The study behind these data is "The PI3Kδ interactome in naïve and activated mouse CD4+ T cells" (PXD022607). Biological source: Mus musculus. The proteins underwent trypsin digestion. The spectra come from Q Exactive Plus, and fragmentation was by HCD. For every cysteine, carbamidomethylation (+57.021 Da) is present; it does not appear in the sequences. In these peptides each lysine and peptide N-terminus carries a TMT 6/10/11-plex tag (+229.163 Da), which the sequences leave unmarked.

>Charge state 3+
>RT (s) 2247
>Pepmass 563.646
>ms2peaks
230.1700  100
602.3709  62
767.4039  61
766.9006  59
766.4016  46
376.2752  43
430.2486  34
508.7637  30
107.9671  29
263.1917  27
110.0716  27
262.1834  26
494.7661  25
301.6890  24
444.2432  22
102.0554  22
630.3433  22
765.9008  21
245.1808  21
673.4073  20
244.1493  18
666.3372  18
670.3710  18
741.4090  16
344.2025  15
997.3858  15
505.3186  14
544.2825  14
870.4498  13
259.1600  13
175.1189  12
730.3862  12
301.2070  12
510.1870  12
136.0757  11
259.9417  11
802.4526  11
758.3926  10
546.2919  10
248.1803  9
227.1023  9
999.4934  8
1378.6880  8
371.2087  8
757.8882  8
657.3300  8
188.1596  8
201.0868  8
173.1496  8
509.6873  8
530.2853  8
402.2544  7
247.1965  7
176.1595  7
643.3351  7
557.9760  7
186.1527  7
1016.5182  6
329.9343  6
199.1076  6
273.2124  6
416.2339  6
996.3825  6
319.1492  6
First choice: AETRAEEAPEK
P(correct): 99%
Modified residues: only the fixed ones
Chemical formula: C66[13C]8H123N17[15N]2O25
Explained intensity: 46%
Protein match: Serine/threonine-protein phosphatase 1 regulatory subunit 10 (Ppp1r10, Q80W00)
Protein positions: 180-190
Taxon: Mus musculus
Stretches of unproven order: T3-R4, A5-E6
Ion assignments: 230.17 = intact tag | 602.37 = y3 | 376.28 = y1 | 430.25 = b2 | 508.76 = b7^2 | 301.69 = y3^2 | 444.24 = b6^2 | 102.06 = E immonium | 630.34 = y9^2 | 673.41 = y4 | 670.37 = b4-NH3 | 741.41 = b5-NH3 | 344.20 = b4^2 | 505.32 = y2 | 544.28 = b8^2 | 870.45 = b6-NH3 | 301.21 = b1 | 802.45 = y5 | 999.49 = b7-NH3 | 371.21 = b5-NH3^2 | 657.33 = b10^2 | 402.25 = a2 | 1016.52 = b7 | 273.21 = a1